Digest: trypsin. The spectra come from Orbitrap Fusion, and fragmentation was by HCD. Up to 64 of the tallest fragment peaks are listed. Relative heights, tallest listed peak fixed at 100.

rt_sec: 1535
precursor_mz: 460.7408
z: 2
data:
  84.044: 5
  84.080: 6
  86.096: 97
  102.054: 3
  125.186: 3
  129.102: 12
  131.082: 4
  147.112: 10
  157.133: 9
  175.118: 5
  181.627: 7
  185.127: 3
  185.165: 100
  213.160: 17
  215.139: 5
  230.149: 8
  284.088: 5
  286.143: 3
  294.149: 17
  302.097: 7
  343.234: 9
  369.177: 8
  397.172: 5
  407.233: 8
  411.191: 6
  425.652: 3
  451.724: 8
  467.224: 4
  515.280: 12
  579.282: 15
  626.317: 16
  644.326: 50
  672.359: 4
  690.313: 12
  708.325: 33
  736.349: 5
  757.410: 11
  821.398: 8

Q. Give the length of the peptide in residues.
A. 8 amino acid residues.

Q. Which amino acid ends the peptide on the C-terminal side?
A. Lysine, symbol K.

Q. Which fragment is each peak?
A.
ion	m/z
y1 +K	147.112
y2 +M[Oxidation]	294.149
y3 +L	407.233
y5 +GD	579.282
y6 +E	708.325
b2 +VI	213.160
y1-H2O	129.102
y2-CH4SO	230.149
y3-CH4SO	343.234
y5-CH4SO	515.280
y6-CH4SO	644.326
y6-H2O	690.313
y7-CH4SO	757.410
a2	185.165
int EGD-H2O	284.088
int EGD	302.097
E-H2O immonium	84.044
K-NH3 immonium	84.080
L/I immonium	86.096
E immonium	102.054

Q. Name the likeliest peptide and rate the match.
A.
  VIEGDLM[Oxidation]K (0.98)